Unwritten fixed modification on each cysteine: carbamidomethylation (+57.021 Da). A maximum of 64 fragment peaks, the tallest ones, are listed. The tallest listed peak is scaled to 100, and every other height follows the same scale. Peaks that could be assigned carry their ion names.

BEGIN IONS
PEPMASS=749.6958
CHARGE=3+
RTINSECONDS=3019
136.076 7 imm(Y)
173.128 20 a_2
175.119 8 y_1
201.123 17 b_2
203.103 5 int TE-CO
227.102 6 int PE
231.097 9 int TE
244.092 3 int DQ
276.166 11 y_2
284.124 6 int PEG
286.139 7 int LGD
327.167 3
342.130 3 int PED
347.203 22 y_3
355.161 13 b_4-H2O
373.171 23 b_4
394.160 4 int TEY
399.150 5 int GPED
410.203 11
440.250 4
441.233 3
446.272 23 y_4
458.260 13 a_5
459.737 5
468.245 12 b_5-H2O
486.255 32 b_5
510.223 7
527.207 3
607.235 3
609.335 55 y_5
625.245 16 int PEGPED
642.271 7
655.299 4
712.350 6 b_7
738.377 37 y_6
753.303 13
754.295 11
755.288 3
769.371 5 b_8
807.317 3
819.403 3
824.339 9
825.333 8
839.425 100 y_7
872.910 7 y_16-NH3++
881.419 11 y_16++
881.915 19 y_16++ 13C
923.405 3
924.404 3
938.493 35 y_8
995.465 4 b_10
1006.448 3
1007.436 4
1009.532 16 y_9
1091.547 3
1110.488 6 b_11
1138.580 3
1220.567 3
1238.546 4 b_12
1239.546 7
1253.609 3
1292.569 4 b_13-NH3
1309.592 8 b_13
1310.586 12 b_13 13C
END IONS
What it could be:
  SLGDLPEGPEDQAVTEYVATR | 0.99
Modifications: none; Formula: C96H151N25O37; Precursor error: -2.1 ppm; Bond coverage: 16 of 20; Protein's organism: Homo sapiens

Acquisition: The sample derives from Homo sapiens. Enzyme: trypsin. Fragmentation used: HCD.